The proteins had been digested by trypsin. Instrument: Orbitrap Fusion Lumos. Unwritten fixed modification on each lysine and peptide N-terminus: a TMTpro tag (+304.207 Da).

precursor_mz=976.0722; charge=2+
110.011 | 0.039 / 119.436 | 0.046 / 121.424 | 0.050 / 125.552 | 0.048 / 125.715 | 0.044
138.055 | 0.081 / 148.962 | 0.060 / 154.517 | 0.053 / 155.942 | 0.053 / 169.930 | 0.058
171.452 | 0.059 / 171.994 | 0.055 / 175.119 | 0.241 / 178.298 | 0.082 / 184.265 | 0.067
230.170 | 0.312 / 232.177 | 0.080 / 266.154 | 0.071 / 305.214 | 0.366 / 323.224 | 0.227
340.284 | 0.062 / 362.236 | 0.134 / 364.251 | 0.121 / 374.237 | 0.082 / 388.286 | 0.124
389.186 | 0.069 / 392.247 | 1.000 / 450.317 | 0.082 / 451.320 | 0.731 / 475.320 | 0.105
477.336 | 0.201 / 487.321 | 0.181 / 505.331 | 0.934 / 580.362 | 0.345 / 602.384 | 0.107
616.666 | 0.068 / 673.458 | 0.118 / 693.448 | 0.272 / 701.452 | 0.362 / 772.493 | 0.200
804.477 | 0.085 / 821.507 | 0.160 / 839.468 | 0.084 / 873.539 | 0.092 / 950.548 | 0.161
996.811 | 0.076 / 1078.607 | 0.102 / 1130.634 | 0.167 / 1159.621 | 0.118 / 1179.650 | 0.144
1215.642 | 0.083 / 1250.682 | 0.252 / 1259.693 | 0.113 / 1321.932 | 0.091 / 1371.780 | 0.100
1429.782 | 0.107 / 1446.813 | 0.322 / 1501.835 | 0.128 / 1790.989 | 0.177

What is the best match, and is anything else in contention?
SLPVATQEQLEK
Certainty: 99%

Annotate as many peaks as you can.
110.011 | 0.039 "n/a" / 119.436 | 0.046 "n/a" / 121.424 | 0.050 "n/a" / 125.552 | 0.048 "n/a" / 125.715 | 0.044 "n/a"
138.055 | 0.081 "n/a" / 148.962 | 0.060 "n/a" / 154.517 | 0.053 "n/a" / 155.942 | 0.053 "n/a" / 169.930 | 0.058 "n/a"
171.452 | 0.059 "n/a" / 171.994 | 0.055 "n/a" / 175.119 | 0.241 "n/a" / 178.298 | 0.082 "n/a" / 184.265 | 0.067 "n/a"
230.170 | 0.312 "n/a" / 232.177 | 0.080 "n/a" / 266.154 | 0.071 "n/a" / 305.214 | 0.366 "tag ion" / 323.224 | 0.227 "n/a"
340.284 | 0.062 "n/a" / 362.236 | 0.134 "n/a" / 364.251 | 0.121 "a1" / 374.237 | 0.082 "n/a" / 388.286 | 0.124 "n/a"
389.186 | 0.069 "n/a" / 392.247 | 1.000 "b1" / 450.317 | 0.082 "n/a" / 451.320 | 0.731 "y1" / 475.320 | 0.105 "n/a"
477.336 | 0.201 "a2" / 487.321 | 0.181 "b2-H2O" / 505.331 | 0.934 "b2" / 580.362 | 0.345 "y2" / 602.384 | 0.107 "b3"
616.666 | 0.068 "n/a" / 673.458 | 0.118 "a4" / 693.448 | 0.272 "y3" / 701.452 | 0.362 "b4" / 772.493 | 0.200 "b5"
804.477 | 0.085 "y4-NH3" / 821.507 | 0.160 "y4" / 839.468 | 0.084 "n/a" / 873.539 | 0.092 "b6" / 950.548 | 0.161 "y5"
996.811 | 0.076 "n/a" / 1078.607 | 0.102 "y6" / 1130.634 | 0.167 "b8" / 1159.621 | 0.118 "n/a" / 1179.650 | 0.144 "y7"
1215.642 | 0.083 "n/a" / 1250.682 | 0.252 "y8" / 1259.693 | 0.113 "n/a" / 1321.932 | 0.091 "n/a" / 1371.780 | 0.100 "b10"
1429.782 | 0.107 "y10-NH3" / 1446.813 | 0.322 "y10" / 1501.835 | 0.128 "n/a" / 1790.989 | 0.177 "n/a"

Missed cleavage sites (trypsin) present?
No site was missed.

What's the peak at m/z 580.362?
The signal at m/z 580.362 corresponds to y2, namely the last 2 residues (EK), charge 1+.

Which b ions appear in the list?
b1, b2, b3, b4, b5, b6, b8 and b10.

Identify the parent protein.
RING finger protein 145 (Rnf145, Q5SWK7), residues 521 to 532.